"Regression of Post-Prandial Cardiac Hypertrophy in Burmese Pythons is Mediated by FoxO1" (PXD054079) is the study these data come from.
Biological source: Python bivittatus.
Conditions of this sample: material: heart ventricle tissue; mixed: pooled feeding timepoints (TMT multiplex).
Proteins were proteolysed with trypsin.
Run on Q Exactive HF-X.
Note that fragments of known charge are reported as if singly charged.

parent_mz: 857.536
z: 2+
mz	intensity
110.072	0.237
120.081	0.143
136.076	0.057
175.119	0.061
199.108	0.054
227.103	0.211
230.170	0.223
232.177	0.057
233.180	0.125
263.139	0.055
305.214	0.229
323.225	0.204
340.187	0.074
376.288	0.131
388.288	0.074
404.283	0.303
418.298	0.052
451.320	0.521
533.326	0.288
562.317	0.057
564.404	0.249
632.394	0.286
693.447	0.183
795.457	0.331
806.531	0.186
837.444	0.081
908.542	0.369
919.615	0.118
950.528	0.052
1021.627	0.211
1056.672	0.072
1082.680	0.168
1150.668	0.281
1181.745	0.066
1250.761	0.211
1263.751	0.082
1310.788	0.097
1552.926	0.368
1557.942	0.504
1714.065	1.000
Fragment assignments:
- 451.320: y1
- 564.404: y2
- 693.447: y3
- 806.531: y4
- 919.615: y5
- 1082.680: y6
- 1181.745: y7
- 1310.788: y8
- 404.283: b1
- 533.326: b2
- 632.394: b3
- 795.457: b4
- 908.542: b5
- 1021.627: b6
- 1150.668: b7
- 1263.751: b8
- 376.288: a1
- 1714.065: prec
- 263.139: int VY
- 136.076: imm(Y)
- 305.214: intact tag
Possible sequences:
- [TMTpro]-VEVYLLELK[TMTpro]	0.99
Molecular formula: C69[13C]14H138N12[15N]4O21
Calculated mass: 1713.0574 Da
Intensity explained: 65%
Cleavages seen: 8 of 8
Protein match: Ubiquitin carboxyl-terminal hydrolase (USP4, A0A9F2KWG7)
Position in protein: 150-158
Organism: Python bivittatus
Measured neutral mass: 1713.057 Da